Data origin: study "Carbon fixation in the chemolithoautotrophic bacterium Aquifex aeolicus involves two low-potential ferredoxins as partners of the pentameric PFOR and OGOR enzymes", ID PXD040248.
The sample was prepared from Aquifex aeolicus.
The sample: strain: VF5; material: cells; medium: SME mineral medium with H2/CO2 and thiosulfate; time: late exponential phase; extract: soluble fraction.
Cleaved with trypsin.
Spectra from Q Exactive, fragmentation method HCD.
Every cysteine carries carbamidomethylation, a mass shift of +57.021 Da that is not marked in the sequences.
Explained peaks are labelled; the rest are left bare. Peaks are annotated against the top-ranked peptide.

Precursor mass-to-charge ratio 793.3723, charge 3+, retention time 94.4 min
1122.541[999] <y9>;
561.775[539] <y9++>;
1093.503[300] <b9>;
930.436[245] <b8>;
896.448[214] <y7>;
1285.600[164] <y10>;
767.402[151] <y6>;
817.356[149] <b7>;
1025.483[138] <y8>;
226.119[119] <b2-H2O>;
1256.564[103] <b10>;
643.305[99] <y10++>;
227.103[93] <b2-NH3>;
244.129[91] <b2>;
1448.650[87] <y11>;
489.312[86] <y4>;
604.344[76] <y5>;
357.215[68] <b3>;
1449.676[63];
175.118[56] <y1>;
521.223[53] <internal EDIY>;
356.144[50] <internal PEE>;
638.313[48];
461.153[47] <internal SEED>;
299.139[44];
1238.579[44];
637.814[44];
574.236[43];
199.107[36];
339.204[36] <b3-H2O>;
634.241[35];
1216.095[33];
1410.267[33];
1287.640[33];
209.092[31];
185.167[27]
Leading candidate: DKISEEDIYYPEEYDSVKR
Match probability: 0.99
Other contenders: none close
Modified residues: none | Theoretical neutral mass: 2377.0962 Da | Bond coverage: 12 of 18 | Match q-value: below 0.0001 | Organism: Aquifex aeolicus | Order taken from the database: D1-K2, S4-D7, S16-K18